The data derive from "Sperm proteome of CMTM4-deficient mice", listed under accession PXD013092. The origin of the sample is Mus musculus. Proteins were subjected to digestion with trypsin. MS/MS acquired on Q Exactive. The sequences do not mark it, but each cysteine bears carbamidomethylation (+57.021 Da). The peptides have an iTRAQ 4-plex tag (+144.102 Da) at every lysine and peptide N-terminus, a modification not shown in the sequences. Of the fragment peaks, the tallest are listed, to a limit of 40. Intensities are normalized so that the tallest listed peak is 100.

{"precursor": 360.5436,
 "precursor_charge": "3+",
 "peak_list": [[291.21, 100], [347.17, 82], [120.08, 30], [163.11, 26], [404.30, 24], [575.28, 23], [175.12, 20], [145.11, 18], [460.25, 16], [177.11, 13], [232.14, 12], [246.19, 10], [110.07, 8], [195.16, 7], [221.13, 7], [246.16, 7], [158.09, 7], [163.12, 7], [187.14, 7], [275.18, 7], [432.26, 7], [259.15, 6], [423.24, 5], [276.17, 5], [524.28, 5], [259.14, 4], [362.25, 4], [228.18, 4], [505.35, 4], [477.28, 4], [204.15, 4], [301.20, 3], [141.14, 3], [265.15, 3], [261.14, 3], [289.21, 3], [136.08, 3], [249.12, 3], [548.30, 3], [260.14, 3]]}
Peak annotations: 291.21 -> y1 | 404.30 -> y2 | 505.35 -> y3 | 232.14 -> b1 | 347.17 -> b2 | 460.25 -> b3 | 575.28 -> b4 | 204.15 -> a1 | 432.26 -> a3 | 145.11 -> intact tag
Candidates, best first: {"SDLDTLK": "98%"}
Monoisotopic mass: 1078.6114 Da
Mass error: -2.2 ppm
Intensity explained: 57%
Cleavages seen: 6 of 6
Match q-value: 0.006